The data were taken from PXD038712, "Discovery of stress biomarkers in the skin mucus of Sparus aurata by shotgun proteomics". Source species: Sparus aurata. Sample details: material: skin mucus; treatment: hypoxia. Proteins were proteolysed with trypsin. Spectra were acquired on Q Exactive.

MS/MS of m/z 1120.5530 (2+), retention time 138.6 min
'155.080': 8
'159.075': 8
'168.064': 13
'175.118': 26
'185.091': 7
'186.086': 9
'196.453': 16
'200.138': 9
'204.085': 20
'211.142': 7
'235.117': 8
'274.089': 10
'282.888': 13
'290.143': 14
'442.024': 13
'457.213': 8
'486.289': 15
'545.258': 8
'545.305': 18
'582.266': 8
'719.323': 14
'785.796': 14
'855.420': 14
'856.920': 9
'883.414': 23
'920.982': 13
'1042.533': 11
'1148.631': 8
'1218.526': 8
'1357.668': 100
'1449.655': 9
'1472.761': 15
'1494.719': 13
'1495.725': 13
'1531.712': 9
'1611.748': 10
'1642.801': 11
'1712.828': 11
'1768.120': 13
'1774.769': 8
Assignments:
175.118: y1
290.143: y2
719.323: y7
1042.533: y10
1357.668: y13
1494.719: y14
1712.828: y16
856.920: y16(2+)
457.213: b4
883.414: b8
582.266: b6-NH3
855.420: a8
185.091: int. PS
211.142: int. PL
235.117: int. HP
1495.725: y14 iso1
Proposed sequence: GVNWAAFHPSMPLIVSGADDR
Conf.: 90%
Molecular formula: C100H150N28O29S
Precursor mass error: +3.1 ppm
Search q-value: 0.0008
Organism: Sparus aurata
Residues the ladder does not order: G1-W4, A6-F7, P9-M11, P12-I14, V15-D19